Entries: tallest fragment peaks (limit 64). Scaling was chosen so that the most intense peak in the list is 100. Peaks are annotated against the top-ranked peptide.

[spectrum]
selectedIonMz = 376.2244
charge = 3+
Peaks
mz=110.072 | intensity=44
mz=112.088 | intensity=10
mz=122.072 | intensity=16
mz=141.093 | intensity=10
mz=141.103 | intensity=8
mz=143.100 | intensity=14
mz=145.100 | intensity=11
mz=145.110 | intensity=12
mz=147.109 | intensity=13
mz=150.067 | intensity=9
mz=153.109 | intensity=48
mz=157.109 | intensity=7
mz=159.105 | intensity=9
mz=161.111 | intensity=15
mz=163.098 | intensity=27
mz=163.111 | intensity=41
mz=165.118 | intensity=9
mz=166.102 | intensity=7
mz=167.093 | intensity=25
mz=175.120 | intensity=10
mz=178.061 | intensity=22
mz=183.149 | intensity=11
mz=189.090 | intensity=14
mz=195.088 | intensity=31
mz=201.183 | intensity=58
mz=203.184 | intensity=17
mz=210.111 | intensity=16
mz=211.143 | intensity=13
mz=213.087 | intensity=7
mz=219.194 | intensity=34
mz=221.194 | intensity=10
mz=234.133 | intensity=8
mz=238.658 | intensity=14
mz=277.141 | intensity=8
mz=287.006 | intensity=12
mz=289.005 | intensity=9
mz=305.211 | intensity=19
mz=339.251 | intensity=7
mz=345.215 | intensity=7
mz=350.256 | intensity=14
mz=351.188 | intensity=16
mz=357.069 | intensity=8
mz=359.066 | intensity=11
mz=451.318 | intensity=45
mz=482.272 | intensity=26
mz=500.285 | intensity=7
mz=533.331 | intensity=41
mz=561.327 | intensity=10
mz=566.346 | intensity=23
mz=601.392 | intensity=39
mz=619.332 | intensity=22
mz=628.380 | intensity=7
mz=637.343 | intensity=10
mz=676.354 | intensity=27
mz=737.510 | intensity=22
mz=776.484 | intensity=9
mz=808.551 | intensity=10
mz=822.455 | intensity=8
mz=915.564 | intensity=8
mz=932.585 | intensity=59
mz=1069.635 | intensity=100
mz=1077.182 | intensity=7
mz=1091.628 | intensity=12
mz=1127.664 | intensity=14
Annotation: 451.318 y1 +K[iTRAQ8plex] | 566.346 y2 +D | 776.484 y4 +PL | 932.585 y5 +R | 1069.635 y6 +H | 195.088 b2 +GH | 351.188 b3 +R | 561.327 b5 +PL | 676.354 b6 +D | 915.564 y5-NH3 | 167.093 a2 | 533.331 a5 | 482.272 int(RPLD) | 110.072 Imm-H | 112.088 Imm-R-NH3 | 305.211 whole tag
Proposed sequence: GHRPLDK[iTRAQ8plex]
Probability correct: 0.95
Close rivals: none close
Modifications: an iTRAQ 8-plex tag on K7 | Chemical formula: C42[13C]7H83N16[15N]O13 | Cleavages seen: 5 of 6 | From protein: Fibrinogen beta chain (FGB, P02675) | Position in protein: 45-51 | Measured neutral mass: 1125.651 Da

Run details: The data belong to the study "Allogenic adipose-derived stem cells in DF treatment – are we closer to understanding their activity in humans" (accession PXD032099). Sample: Homo sapiens. The sample: material: wound scraping; clinical group: neuropathic diabetic foot ulcer. Proteolytic enzyme: trypsin. Instrument | Q Exactive. Fragments with a clear isotope pattern were recalculated as singly charged ions.